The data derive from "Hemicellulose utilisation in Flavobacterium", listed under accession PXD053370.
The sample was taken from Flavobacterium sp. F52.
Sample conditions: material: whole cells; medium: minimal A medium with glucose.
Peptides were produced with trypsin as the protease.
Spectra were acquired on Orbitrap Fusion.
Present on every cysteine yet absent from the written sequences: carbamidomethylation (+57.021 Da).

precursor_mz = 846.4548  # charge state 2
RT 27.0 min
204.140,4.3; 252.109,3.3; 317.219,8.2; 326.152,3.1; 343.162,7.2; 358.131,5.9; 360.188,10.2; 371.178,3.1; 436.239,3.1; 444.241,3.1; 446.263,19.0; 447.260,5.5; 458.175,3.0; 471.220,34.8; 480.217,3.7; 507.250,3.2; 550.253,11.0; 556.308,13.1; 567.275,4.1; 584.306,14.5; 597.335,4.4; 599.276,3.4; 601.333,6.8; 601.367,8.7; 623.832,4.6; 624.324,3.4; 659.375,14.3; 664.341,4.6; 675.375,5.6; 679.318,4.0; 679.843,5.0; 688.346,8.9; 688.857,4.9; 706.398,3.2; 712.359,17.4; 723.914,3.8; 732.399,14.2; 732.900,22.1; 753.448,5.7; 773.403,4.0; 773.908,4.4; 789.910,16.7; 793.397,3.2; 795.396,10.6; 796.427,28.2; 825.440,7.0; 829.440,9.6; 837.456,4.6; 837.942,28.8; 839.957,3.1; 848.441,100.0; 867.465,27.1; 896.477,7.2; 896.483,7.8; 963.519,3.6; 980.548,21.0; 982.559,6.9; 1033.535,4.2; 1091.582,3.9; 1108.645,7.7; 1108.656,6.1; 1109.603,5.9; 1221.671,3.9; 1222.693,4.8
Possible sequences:
* LDNQIQIAHNVEIGK (almost certain)
Mods: none; Elemental formula: C73H122N22O24; Theoretical neutral mass: 1690.9002 Da; Precursor mass error: -3.1 ppm; Intensity explained: 57%; Bond coverage: 12 of 14; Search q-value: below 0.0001; Measured neutral mass: 1690.895 Da
Assignments: {"471.220": "b(4)+", "837.942": "parent-NH3++", "796.427": "y(7)+", "867.465": "y(8)+", "732.900": "y(13)++ isotope", "980.548": "y(9)+", "446.263": "y(4)+", "712.359": "b(6)+", "789.910": "y(14)++", "584.306": "b(5)+", "659.375": "y(6)+", "732.399": "y(13)++", "556.308": "a(5)+", "688.346": "b(12)++", "317.219": "y(3)+", "896.483": "b(8)+", "343.162": "b(3)+", "825.440": "b(7)+", "675.375": "y(12)++", "679.843": "b(12)-NH3++", "623.832": "b(11)++", "837.456": "parent-H2O++", "773.908": "b(14)++ isotope", "1033.535": "b(9)+", "567.275": "b(5)-NH3+", "773.403": "b(14)++", "1221.671": "y(11)+", "1091.582": "y(10)-NH3+", "480.217": "int HNVE", "963.519": "y(9)-NH3+", "252.109": "int HN"}